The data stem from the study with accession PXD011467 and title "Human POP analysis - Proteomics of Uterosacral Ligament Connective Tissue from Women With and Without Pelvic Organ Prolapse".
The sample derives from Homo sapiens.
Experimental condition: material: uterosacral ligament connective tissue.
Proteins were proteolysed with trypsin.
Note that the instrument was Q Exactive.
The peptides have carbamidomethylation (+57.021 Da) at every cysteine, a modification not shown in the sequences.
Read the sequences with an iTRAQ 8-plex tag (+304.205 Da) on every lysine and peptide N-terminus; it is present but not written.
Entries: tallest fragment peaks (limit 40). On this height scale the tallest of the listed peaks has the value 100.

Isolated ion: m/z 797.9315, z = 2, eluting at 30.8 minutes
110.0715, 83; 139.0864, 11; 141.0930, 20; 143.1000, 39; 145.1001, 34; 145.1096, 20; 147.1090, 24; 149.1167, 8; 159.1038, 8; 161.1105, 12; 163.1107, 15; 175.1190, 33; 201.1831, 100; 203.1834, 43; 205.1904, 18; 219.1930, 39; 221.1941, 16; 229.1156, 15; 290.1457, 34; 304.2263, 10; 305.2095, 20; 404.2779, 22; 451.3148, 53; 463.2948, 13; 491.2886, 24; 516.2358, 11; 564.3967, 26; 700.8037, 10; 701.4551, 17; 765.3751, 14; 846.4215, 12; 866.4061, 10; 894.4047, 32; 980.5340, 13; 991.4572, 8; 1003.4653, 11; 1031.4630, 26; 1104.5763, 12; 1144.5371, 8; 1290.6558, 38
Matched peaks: y1 at 451.3148, y2 at 564.3967, y3 at 701.4551, y6 at 1104.5763, b1 at 491.2886, b3 at 765.3751, b4 at 894.4047, b5 at 1031.4630, b5^2+ at 516.2358, b6 at 1144.5371, a1 at 463.2948, a4 at 866.4061, a5 at 1003.4653, imm. H at 110.0715, tag ion at 305.2095
Interpretation: WCNEHLK [99%]
PTMs: only the fixed ones | Elemental formula: C57[13C]14H111N19[15N]2O18S | Precursor error: -3.9 ppm | Cleavages seen: 5 of 6 | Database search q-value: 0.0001 | Neutral mass: 1593.848 Da